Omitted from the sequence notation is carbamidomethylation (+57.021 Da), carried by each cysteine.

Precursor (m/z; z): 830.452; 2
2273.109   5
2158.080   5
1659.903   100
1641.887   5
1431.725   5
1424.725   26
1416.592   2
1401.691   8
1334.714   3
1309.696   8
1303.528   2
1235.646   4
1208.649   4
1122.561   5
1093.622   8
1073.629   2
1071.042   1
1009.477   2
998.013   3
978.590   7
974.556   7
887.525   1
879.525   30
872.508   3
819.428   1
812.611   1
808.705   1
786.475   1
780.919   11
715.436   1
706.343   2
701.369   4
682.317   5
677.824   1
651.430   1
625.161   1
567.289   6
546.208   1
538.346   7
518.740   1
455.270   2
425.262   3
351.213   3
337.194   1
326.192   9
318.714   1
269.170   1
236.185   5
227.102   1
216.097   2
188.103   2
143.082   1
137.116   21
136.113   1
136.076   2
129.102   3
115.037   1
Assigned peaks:
y3 +LHR: 425.262
y4 +L: 538.346
y5 +L: 651.430
b9: 1009.477
b10 +L: 1122.561
b11 +L: 1235.646
precursor: 1659.903
Peptide: EVHGCVLDVLLLHR (0.80) / VEHGCVLDVLLLHR (0.05)

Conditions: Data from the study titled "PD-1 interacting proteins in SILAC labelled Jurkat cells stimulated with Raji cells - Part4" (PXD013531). The specimen is from Homo sapiens. Sample conditions: strain: Jurkat T cells with heavy-labelled Raji B cells; material: PD-1-OST affinity-purified complexes from cell lysate; extract: Strep-Tactin affinity purification. Cleavage enzyme: trypsin. The measurements were made on Orbitrap Fusion Lumos. Charge deconvolution was applied to those fragments whose charge was readable.